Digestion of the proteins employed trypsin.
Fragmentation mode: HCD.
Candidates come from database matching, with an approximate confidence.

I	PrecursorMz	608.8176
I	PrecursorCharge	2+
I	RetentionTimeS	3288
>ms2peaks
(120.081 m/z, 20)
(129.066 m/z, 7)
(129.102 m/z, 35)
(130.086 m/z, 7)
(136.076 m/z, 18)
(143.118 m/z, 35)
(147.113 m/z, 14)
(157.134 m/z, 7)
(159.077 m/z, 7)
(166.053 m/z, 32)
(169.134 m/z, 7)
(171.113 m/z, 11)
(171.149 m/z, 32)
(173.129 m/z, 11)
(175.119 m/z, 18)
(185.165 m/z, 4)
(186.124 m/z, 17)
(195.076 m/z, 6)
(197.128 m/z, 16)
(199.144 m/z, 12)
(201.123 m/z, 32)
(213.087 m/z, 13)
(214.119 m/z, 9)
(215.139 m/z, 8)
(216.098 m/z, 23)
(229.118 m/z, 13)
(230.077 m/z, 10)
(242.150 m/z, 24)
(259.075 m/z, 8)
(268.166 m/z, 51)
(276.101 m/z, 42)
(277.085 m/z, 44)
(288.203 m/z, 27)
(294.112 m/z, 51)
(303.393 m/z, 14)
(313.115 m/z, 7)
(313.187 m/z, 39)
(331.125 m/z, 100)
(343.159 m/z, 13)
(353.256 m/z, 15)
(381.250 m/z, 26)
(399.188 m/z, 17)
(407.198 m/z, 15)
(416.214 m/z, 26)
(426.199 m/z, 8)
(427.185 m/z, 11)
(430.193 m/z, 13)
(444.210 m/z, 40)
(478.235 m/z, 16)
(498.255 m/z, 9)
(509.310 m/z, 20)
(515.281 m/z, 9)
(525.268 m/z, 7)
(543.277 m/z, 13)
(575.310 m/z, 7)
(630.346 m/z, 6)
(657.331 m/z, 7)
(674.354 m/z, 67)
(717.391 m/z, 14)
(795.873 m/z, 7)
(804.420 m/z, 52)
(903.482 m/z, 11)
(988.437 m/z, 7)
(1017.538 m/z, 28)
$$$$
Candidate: TNDLVPVAIQM[+15.9949] (0.99)
PTMs: oxidation on M11; Molecular formula: C52H89N13O18S; Theoretical neutral mass: 1215.6169 Da; Error: +3.1 ppm; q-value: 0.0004; Peptide ends: one end was not made by the enzyme; Order not fixed by the main ion series: T1-N2, P6-V7
Peak assignments:
m/z 166.05: y1
m/z 216.10: b2
m/z 268.17: internal-PVA
m/z 276.10: y2-H2O
m/z 277.09: y2-NH3
m/z 294.11: y2
m/z 313.12: b3-H2O
m/z 313.19: internal-AIQ
m/z 331.13: b3
m/z 343.16: internal-NDL
m/z 381.25: internal-PVAI
m/z 407.20: y3
m/z 416.21: a4
m/z 426.20: b4-H2O
m/z 427.19: b4-NH3
m/z 444.21: b4
m/z 478.24: y4
m/z 509.31: internal-PVAIQ
m/z 515.28: a5
m/z 525.27: b5-H2O
m/z 543.28: b5
m/z 657.33: y6-NH3
m/z 674.35: y6